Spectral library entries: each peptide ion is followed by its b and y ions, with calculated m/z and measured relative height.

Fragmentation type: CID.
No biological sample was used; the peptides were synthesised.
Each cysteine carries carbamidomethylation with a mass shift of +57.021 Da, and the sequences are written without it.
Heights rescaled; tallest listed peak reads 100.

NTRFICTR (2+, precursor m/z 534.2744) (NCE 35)
175.12	22	y1
216.10	5	b2
260.14	1	b4^2+
275.14	1	y4^2+
276.17	7	y2
316.68	1	b5^2+
348.68	1	y5^2+
372.20	10	b3
396.69	2	b6^2+
426.73	10	y6^2+
436.20	22	y3
447.22	1	b7^2+
477.25	100	y7^2+
519.27	7	b4
549.28	20	y4
632.35	22	b5
696.35	49	y5
792.38	12	b6
852.45	1	y6
893.43	13	b7
953.50	1	y7

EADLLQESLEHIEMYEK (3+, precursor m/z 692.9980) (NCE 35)
201.09	1	b2
276.16	1	y2
285.63	1	y4^2+
316.11	1	b3
350.15	1	y5^2+
429.20	1	b4
439.22	1	y3
475.23	4	y7^2+
539.75	2	y8^2+
542.28	2	b5
570.26	2	y4
596.29	4	y9^2+
633.30	1	b11^2+
639.81	21	y10^2+
670.34	1	b6
699.30	2	y5
704.33	35	y11^2+
754.37	1	b13^2+
768.36	100	y12^2+
799.38	1	b7
812.39	1	y6
819.89	1	b14^2+
824.90	83	y13^2+
881.44	6	y14^2+
886.42	1	b8
901.42	1	b15^2+
938.95	13	y15^2+
949.44	1	y7
965.94	1	b16^2+
974.47	1	y16^2+
999.50	1	b9
1078.49	1	y8
1128.54	1	b10
1191.57	1	y9
1265.60	1	b11
1278.60	1	y10
1407.65	1	y11

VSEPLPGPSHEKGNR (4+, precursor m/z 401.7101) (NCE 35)
145.08	1	y2^2+
158.76	1	y4^3+
173.60	1	y3^2+
175.12	3	y1
187.11	2	b2
247.46	1	y6^3+
276.48	1	y7^3+
289.16	1	y2
302.16	1	y5^2+
308.83	2	y8^3+
316.15	1	b3
327.83	1	y9^3+
360.18	100	y10^3+
397.88	1	y11^3+
413.20	12	b4
414.21	3	y7^2+
430.23	7	y12^3+
439.23	1	b13^3+
462.74	9	y8^2+
473.24	4	y13^3+
477.24	1	b14^3+
491.25	7	y9^2+
501.26	2	b10^2+
502.25	3	y14^3+
526.29	15	b5
539.77	72	y10^2+
565.78	1	b11^2+
596.32	1	y11^2+
603.32	1	y5
644.84	2	y12^2+
680.36	1	b7
740.38	1	y6
827.41	1	y7

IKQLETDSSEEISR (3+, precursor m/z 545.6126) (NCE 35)
175.12	9	y1
188.12	1	y3^2+
242.17	9	b4^2+
242.19	9	b2
252.64	3	y4^2+
262.15	39	y2
306.69	2	b5^2+
317.16	4	y5^2+
357.21	7	b6^2+
360.68	14	y6^2+
370.24	6	b3
375.24	57	y3
404.20	13	y7^2+
414.73	28	b7^2+
458.24	21	b8^2+
461.71	7	y8^2+
483.33	35	b4
501.76	21	b9^2+
504.28	100	y4
512.23	42	y9^2+
566.28	38	b10^2+
576.75	17	y10^2+
612.37	36	b5
630.80	60	b11^2+
633.30	61	y11^2+
633.32	61	y5
687.34	24	b12^2+
697.33	22	y12^2+
713.42	11	b6
720.35	33	y6
730.86	12	b13^2+
761.37	12	y13^2+
807.38	19	y7
828.45	17	b7
915.48	12	b8
922.41	8	y8
1002.51	7	b9
1023.46	2	y9
1131.55	3	b10
1260.60	1	b11

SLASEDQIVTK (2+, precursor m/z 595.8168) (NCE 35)
201.12	31	b2
248.16	23	y2
272.16	21	b3
347.23	20	y3
359.19	6	b4
416.72	3	y7^2+
460.24	15	y8^2+
460.31	15	y4
488.24	6	b5
495.76	49	y9^2+
552.30	4	y10^2+
588.37	11	y5
603.26	2	b6
703.40	33	y6
731.32	5	b7
832.44	24	y7
844.40	17	b8
919.47	64	y8
943.47	24	b9
990.51	100	y9
1044.52	11	b10